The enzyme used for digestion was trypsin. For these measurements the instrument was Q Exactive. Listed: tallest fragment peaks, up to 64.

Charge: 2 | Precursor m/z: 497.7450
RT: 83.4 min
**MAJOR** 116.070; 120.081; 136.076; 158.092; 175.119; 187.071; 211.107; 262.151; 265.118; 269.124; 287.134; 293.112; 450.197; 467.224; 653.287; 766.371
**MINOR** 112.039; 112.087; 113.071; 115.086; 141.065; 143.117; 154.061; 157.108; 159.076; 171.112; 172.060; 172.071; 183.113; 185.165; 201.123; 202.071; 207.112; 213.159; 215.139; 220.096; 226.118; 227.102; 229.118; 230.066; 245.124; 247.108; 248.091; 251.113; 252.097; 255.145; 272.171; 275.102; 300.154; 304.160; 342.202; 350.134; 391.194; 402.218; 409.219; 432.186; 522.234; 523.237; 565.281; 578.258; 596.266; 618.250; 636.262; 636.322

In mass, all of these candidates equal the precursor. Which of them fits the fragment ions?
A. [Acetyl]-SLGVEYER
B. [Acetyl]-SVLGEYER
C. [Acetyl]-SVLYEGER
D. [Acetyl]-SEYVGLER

Candidate B. The counts of b and y ions that match are 5 for A, 8 for B, 6 for C and 2 for D.

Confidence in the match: high, 99%
Assigned peaks:
112.087: imm(R-NH3)
136.076: imm(Y)
143.117: internal LG-CO
157.108: y1-H2O+
158.092: y1-NH3+
159.076: internal GE-CO
171.112: internal LG
175.119: y1+
185.165: internal VL-CO
187.071: internal GE
201.123: a2+
211.107: b2-H2O+
213.159: internal VL
229.118: b2+
265.118: internal EY-CO
275.102: internal EY-H2O
287.134: y2-NH3+
293.112: internal EY
300.154: internal LGE
304.160: y2+
342.202: b3+
350.134: internal GEY
450.197: y3-NH3+
467.224: y3+
578.258: y4-H2O+
596.266: y4+
636.262: y5-NH3+
653.287: y5+
766.371: y6+